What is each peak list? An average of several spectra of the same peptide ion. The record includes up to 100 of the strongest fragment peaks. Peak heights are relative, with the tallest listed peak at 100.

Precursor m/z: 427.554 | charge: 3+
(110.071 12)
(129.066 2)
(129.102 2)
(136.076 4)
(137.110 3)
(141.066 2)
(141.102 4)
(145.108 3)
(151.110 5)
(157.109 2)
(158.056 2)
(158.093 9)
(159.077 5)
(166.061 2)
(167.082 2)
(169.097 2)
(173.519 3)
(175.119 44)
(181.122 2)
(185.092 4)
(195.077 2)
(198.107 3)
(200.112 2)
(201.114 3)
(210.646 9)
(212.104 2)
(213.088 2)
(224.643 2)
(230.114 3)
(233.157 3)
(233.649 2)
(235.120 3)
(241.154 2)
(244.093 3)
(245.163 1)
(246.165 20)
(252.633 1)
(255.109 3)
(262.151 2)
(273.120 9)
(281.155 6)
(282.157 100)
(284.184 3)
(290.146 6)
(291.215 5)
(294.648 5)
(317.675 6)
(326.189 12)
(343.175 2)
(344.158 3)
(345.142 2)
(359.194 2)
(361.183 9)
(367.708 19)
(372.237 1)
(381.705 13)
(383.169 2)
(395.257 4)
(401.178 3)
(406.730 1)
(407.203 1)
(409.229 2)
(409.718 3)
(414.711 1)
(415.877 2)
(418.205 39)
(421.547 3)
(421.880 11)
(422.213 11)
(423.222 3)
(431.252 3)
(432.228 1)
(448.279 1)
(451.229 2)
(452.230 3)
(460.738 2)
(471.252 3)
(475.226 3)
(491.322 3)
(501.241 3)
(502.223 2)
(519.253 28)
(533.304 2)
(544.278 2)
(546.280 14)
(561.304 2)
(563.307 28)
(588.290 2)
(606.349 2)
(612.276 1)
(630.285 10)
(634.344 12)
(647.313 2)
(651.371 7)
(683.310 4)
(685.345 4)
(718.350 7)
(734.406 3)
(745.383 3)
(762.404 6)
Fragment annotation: y1 +R = 175.12, y2 +D = 290.15, y3 +A = 361.18, y4 +G = 418.21, y5 +T = 519.25, y6 +Q = 647.31, y7 +A = 718.35, b1++ +(itraq4)-R = 151.11, b2 +F = 448.28, b2++ = 224.64, b3 +D = 563.31, b3++ = 282.16, b4 +A = 634.34, b4++ = 317.68, b5 +Q = 762.40, b5++ = 381.71, b6++ +T = 432.23, b7++ +G = 460.74, y1-H2O = 157.11, y1-NH3 = 158.09, y2-NH3 = 273.12, y3-H2O = 343.18, y3-NH3 = 344.16, y4-NH3 = 401.18, y5-H2O = 501.24, y5-NH3 = 502.22, y6-NH3 = 630.29, b2-NH3 = 431.25, b3-NH3 = 546.28, b6-H2O++ = 423.22, b7-NH3++ = 452.23, a4 = 606.35, a5 = 734.41, precursor-H2O+++ = 421.55, precursor-NH3+++ = 421.88, int GA = 129.07, int TG-H2O = 141.07, int TG = 159.08, int QT-H2O = 212.10, int QT = 230.11, int GAD = 244.09, int TGAD = 345.14, whole tag = 145.11, precursor-NH3+++ iso1 = 422.21
Proposed peptide: (itraq4)-RFDAQTGADR
Certainty: firm, 99%
PTMs: an iTRAQ 4-plex tag on the N-terminus; Share of listed intensity explained: 67%; Bonds covered: 9 of 9; Stretches of unproven order: none

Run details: The sample is from Plasmodium falciparum. Precursors were fragmented using HCD.